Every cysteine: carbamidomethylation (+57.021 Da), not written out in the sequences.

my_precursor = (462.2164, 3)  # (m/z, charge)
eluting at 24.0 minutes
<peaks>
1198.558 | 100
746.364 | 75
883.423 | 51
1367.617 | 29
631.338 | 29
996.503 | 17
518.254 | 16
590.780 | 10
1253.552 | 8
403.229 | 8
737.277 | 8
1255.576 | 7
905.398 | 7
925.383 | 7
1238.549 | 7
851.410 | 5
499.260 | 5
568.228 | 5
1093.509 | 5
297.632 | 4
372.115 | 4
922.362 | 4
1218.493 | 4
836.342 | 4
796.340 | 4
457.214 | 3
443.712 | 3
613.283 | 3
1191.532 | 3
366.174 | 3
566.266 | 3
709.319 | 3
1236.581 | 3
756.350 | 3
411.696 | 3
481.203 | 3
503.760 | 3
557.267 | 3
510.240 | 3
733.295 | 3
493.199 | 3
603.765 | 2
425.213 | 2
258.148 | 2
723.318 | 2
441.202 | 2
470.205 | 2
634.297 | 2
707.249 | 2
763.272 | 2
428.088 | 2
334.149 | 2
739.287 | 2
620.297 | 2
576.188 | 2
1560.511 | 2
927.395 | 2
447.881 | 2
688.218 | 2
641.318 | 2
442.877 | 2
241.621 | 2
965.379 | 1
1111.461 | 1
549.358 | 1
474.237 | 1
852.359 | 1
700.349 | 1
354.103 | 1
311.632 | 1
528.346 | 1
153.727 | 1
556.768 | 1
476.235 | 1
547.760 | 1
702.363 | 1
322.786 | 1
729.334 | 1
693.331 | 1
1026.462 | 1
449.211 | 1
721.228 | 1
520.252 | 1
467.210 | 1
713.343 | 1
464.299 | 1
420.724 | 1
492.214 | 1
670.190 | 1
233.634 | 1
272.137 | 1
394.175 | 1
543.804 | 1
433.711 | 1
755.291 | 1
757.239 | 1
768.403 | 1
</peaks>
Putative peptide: WSDIHDLDEVR
Conf.: 0.99
Modified residues: none; Chemical formula: C60H89N17O21; Precursor mass error: -10.5 ppm; Cleavages seen: 8 of 10; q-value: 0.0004; Order taken from the database: S2-D3, V10-R11
Peak identities:
int. DIH 366.174
y3 403.229
int. DIHD 481.203
y4 518.254
y9-NH3 2+ 547.760
y10-H2O 2+ 590.780
y5 631.338
y6-NH3 729.334
y6 746.364
y7 883.423
y8 996.503
b9 1111.461
y10 1198.558

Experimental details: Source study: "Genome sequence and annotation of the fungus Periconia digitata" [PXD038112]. The sample material stems from Periconia digitata. The sample: strain: Y3 (CNCM I-4278); material: mycelium. Proteolytic enzyme: trypsin. Instrument for these spectra: timsTOF Pro.